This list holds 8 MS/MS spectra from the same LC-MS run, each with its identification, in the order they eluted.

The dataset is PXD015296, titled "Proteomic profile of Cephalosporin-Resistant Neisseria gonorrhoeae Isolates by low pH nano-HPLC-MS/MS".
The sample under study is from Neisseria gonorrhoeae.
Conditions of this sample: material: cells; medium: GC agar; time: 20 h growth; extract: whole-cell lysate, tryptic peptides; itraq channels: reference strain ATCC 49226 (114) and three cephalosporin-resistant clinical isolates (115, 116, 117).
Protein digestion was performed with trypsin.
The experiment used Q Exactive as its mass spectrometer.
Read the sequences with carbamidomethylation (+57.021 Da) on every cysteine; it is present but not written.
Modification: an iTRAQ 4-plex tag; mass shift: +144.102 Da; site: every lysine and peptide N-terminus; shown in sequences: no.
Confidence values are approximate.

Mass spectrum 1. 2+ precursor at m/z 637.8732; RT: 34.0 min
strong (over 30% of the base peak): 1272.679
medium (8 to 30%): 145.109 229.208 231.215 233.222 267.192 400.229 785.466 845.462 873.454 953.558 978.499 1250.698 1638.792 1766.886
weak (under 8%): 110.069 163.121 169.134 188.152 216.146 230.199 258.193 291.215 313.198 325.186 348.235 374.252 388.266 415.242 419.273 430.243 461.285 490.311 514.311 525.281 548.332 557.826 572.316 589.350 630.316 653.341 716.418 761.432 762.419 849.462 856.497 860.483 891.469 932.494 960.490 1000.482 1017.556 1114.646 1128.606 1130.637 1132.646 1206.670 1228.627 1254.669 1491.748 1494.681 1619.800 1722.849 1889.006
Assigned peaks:
ion	m/z
y_1	291.215
y_3	525.281
y_4	653.341
y_6	849.462
y_8	1017.556
b_1	258.193
y_2-CH4SO	374.252
y_3-CH4SO	461.285
y_6-CH4SO	785.466
y_7-CH4SO	856.497
y_8-CH4SO	953.558
a_1	230.199
intact tag	145.109
Sequence: IPAPVQSM(ox)K
Est. probability: 90%
Competing matches: nothing close
Bond coverage: 5 of 8
Source protein: UPF0210 protein NGO_1297 (NGO_1297, Q5F786)

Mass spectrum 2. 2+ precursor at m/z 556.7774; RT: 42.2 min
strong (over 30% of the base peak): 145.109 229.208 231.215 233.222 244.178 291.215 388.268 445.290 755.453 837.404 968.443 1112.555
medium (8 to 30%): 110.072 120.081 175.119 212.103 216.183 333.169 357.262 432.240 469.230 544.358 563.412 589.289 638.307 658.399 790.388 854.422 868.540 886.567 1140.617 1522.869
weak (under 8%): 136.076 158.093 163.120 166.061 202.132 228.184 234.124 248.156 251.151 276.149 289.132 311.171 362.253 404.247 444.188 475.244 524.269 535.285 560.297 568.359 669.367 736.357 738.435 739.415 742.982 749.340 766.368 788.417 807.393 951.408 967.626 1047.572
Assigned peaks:
ion	m/z
y_1	175.119
y_4	524.269
y_5	638.307
y_6	766.368
y_7	837.404
b_1	276.149
b_3	475.244
b_4	589.289
b_5	736.357
b_6	807.393
y_1-NH3	158.093
y_2-NH3	289.132
y_6-NH3	749.340
a_1	248.156
imm F	120.081
intact tag	145.109
Sequence: MAQNFAMR
Est. probability: 90%
Competing matches: nothing close
Bond coverage: 7 of 7
Further peaks fit a co-eluting peptide: VLPNVGPK [z=2] - y_1 291.215, b_2 357.262, y_2 388.268, y_3 445.290, y_4 544.358, b_4 568.359, y_5 658.399, y_6 755.453, y_7 868.540

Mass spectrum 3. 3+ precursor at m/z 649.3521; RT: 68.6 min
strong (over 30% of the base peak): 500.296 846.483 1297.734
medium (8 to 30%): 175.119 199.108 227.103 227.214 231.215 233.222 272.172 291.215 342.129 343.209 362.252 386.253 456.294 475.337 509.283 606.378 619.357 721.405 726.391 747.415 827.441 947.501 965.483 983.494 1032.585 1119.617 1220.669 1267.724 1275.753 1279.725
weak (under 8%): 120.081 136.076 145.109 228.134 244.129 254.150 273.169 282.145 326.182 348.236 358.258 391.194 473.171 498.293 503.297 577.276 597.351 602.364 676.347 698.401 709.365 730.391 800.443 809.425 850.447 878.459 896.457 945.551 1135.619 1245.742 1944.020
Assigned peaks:
ion	m/z
y_1	175.119
y_2	272.172
y_3	343.209
y_4	456.294
y_5	619.357
y_6	747.415
y_7	846.483
y_8	945.551
y_9	1032.585
y_10	1119.617
y_11	1220.669
b_2	273.169
b_3	386.253
b_4	500.296
b_5	597.351
b_6	726.391
b_7	827.441
y_3-NH3	326.182
y_6-NH3	730.391
b_6-NH3	709.365
b_7-H2O	809.425
b_8-H2O	896.457
b_9-H2O	983.494
a_3	358.258
a_6	698.401
PE-CO internal	199.108
PE internal	227.103
IN internal	228.134
imm Y	136.076
intact tag	145.109
Sequence: GAINPETSSVVQYIAPR
Est. probability: 99%
Competing matches: nothing close
Bond coverage: 15 of 16

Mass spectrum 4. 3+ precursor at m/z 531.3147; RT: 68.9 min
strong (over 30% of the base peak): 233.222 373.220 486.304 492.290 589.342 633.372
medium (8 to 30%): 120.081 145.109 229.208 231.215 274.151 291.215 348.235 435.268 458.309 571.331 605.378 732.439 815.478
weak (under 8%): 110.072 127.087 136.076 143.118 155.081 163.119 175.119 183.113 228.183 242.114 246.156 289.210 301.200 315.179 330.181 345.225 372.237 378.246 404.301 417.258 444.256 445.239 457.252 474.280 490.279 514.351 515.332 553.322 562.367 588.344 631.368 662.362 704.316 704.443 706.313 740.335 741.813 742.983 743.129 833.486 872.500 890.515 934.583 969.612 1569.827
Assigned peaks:
ion	m/z
y_1	291.215
y_2	348.235
y_3	435.268
y_4	492.290
y_5	589.342
b_1	274.151
b_2	373.220
b_3	486.304
b_4	633.372
b_5	732.439
b_6	833.486
b_7	890.515
y_3-H2O	417.258
y_4-H2O	474.280
y_5-H2O	571.331
b_6-H2O	815.478
b_7-H2O	872.500
a_1	246.156
a_2	345.225
a_3	458.309
a_4	605.378
a_5	704.443
PG-CO internal	127.087
PG internal	155.081
PGS internal	242.114
imm F	120.081
intact tag	145.109
Sequence: EVIFVTGIPGSGK
Est. probability: 99%
Competing matches: nothing close
Bond coverage: 12 of 12

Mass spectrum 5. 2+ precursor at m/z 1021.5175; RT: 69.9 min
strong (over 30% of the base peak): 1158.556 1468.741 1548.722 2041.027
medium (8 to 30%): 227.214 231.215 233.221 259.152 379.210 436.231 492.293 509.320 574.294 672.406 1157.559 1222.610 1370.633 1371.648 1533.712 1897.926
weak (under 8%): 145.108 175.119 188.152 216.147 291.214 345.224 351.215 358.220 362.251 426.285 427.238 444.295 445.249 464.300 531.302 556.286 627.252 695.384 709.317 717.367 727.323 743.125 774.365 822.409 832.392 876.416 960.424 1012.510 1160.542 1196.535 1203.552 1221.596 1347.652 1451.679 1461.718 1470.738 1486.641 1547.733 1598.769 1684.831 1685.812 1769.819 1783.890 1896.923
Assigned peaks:
ion	m/z
y_1	175.119
y_8	876.416
y_11	1158.556
y_13	1370.633
b_2	345.224
b_3	444.295
b_5	672.406
b_3-H2O	426.285
precursor-H2O²⁺	1012.510
intact tag	145.108
y_13 isotope	1371.648
Sequence: VTVLDPDPNAPAAEFADR
Est. probability: 90%
Competing matches: nothing close
Bond coverage: 6 of 17
Source protein: N5-carboxyaminoimidazole ribonucleotide synthase (purK, A0AAQ1E0X6)
Further peaks fit a co-eluting peptide: AYIPNDYHVLGTDGFGR [z=2] - b_2 379.210, y_4 436.231, b_3 492.293, y_8 822.409, y_11 1221.596, y_14 1547.733

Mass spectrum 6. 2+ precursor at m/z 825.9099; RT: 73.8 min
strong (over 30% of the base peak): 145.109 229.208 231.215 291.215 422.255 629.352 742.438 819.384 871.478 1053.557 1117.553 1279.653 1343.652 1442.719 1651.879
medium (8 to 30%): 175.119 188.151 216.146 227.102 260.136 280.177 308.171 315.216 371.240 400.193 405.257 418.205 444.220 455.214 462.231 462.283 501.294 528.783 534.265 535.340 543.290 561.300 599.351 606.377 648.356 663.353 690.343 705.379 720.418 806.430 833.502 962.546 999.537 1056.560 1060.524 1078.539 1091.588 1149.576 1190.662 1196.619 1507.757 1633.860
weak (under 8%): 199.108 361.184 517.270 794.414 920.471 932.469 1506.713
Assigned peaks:
ion	m/z
y_1	175.119
y_5	663.353
y_9	1117.553
y_11	1343.652
b_1	308.171
b_3	534.265
y_3-CH4SO	371.240
y_3-NH3	418.205
y_5-CH4SO	599.351
y_9-CH4SO	1053.557
y_11-CH4SO	1279.653
a_1	280.177
intact tag	145.109
Sequence: YPEPELDIDM(ox)LR
Est. probability: 90%
Competing matches: nothing close
Bond coverage: 4 of 11
Further peaks fit a co-eluting peptide: DTTVEEINALMK [z=2] - y_1 291.215, b_2 361.184, y_2 422.255, b_3 462.231, y_3 535.340, b_4 561.300, y_4 606.377, b_5 690.343, y_5 720.418, b_6 819.384, y_6 833.502, b_7 932.469, y_7 962.546, y_8 1091.588, y_9 1190.662

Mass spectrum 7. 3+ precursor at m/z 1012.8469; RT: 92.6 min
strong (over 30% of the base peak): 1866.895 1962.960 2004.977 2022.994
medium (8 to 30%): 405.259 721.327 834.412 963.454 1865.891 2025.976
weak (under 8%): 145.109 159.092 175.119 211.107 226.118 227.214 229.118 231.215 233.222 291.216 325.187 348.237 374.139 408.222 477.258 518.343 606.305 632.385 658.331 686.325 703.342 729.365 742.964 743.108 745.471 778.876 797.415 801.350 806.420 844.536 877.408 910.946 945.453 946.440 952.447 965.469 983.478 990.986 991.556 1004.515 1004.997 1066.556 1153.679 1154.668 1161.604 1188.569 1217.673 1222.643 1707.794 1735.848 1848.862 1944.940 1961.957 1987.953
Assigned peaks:
ion	m/z
y_1	291.216
y_2	348.237
y_3	405.259
y_4	518.343
y_5	632.385
y_6	745.471
y_7	844.536
y_10	1217.673
b_3	477.258
b_4	606.305
b_5	721.327
b_6	834.412
b_7	963.454
b_9	1188.569
y_10-CH4SO	1153.679
b_7-H2O	945.453
a_6	806.420
PQV internal	325.187
PEM(ox) internal	374.139
imm W	159.092
intact tag	145.109
Sequence: FNAEDIEPQVTWGTSPEM(ox)VLNIGGK
Est. probability: 99%
Competing matches: nothing close
Bond coverage: 14 of 24
Source protein: 3-isopropylmalate dehydratase large subunit (leuC, Q5F8T1)

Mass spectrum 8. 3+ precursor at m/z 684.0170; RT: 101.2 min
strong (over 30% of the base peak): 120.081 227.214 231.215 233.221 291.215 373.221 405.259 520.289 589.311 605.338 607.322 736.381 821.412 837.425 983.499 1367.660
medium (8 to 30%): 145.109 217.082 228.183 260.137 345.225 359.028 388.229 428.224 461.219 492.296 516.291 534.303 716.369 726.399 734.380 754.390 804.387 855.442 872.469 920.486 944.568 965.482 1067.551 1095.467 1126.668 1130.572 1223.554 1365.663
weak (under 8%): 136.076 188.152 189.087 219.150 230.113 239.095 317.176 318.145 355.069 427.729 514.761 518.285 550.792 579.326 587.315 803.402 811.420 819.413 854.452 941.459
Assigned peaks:
ion	m/z
y_1	291.215
y_2	405.259
y_3	534.303
y_4	605.338
y_5	734.380
y_6	821.412
y_7	920.486
y_8	1067.551
b_1	260.137
b_2	373.221
b_3	520.289
b_4	607.322
b_5	754.390
b_6	855.442
b_7	983.499
b_8	1130.572
y_2-NH3	388.229
y_3-H2O	516.291
y_5-H2O	716.369
y_6-H2O	803.402
y_6-NH3	804.387
b_4-H2O	589.311
b_5-H2O	736.381
b_6-H2O	837.425
b_7-H2O	965.482
a_2	345.225
a_3	492.296
a_4	579.326
a_5	726.399
SE-CO internal	189.087
SE internal	217.082
TQ internal	230.113
imm F	120.081
intact tag	145.109
Sequence: DIFSFTQFVSEAENK
Est. probability: 99%
Competing matches: nothing close
Bond coverage: 14 of 14
Source protein: Uncharacterized protein (E8M63_11190, A0A1D3IHS3)